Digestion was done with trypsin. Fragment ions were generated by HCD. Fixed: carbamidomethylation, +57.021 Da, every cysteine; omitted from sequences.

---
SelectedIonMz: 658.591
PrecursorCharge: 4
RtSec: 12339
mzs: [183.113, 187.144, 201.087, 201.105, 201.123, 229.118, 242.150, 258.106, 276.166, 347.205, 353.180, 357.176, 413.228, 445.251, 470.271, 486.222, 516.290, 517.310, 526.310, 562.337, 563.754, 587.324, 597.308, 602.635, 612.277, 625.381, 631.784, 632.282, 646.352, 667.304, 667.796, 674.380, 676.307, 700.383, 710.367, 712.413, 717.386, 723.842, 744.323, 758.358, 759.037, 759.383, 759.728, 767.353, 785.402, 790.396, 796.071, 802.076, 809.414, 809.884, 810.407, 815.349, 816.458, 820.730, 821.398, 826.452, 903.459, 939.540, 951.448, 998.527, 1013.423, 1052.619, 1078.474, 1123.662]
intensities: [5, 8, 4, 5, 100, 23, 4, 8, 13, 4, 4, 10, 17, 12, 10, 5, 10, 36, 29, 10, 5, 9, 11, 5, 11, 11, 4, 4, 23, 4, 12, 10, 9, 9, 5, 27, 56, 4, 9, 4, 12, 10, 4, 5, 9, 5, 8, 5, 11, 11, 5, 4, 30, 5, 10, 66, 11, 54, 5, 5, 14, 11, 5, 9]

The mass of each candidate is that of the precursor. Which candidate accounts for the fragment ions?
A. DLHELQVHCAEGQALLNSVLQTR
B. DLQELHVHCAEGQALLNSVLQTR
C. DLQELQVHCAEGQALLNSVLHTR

C, peptide DLQELQVHCAEGQALLNSVLHTR. Matched b and y ions: 3 for A, 5 for B and 16 for C.

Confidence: 99%
Annotation:
* 201.087 = int(AE)
* 201.123 = a2
* 229.118 = b2
* 242.150 = int(LQ)
* 276.166 = y2
* 357.176 = b3
* 413.228 = y3
* 470.271 = y8 2+
* 486.222 = b4
* 526.310 = y4
* 562.337 = y10 2+
* 602.635 = y16 3+
* 625.381 = y5
* 646.352 = y12-NH3 2+
* 712.413 = y6
* 809.414 = b7-NH3
* 826.452 = y7
* 903.459 = b16 2+
* 939.540 = y8
* 951.448 = b17-H2O 2+
* 1052.619 = y9
* 1123.662 = y10